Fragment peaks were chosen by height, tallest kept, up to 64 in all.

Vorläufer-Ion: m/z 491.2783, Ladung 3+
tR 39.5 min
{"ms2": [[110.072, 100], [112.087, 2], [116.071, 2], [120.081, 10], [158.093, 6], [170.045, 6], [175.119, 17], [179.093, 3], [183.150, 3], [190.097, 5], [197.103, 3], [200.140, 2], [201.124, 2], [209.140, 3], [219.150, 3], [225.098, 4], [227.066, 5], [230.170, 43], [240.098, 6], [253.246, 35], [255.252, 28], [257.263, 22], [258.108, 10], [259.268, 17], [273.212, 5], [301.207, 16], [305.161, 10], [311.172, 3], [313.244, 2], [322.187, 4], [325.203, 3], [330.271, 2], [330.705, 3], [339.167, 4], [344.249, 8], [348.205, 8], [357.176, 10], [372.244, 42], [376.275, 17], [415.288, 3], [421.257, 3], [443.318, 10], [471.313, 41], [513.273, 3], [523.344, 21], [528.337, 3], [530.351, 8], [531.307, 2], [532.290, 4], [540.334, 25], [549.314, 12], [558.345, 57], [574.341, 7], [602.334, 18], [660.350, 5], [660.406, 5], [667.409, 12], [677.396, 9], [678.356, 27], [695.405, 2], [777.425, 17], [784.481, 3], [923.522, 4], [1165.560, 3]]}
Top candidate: (+229.16)-AAVSHVQ(+0.98)QVFR (very strong)
Formula: C63[13C]4H107N18[15N]O18
Share of listed intensity explained: 68%
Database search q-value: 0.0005
Precursor neutral mass: 1470.813 Da
Matched peaks: 110.072 (imm H), 112.087 (imm R-NH3), 120.081 (imm F), 158.093 (y1-NH3), 175.119 (y1), 197.103 (int. SH-CO), 225.098 (int. SH), 230.170 (cleaved tag), 258.108 (int. Q(+0.98)Q), 273.212 (a1), 301.207 (b1), 305.161 (y2-NH3), 322.187 (y2), 344.249 (a2), 348.205 (b5++), 357.176 (int. VQ(+0.98)Q), 372.244 (b2), 421.257 (y3), 443.318 (a3), 471.313 (b3), 530.351 (a4), 531.307 (y4-H2O), 532.290 (y4-NH3), 540.334 (b4-H2O), 549.314 (y4), 558.345 (b4), 667.409 (a5), 677.396 (b5-H2O), 678.356 (y5), 695.405 (b5), 777.425 (y6), 923.522 (b7)

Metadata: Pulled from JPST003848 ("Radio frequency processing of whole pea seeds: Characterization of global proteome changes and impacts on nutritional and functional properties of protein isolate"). The sample material stems from Lathyrus oleraceus subsp. oleraceus. The sample: material: seed protein isolate. The proteins had been digested by trypsin. The mass spectrometer used for acquisition was Q Exactive.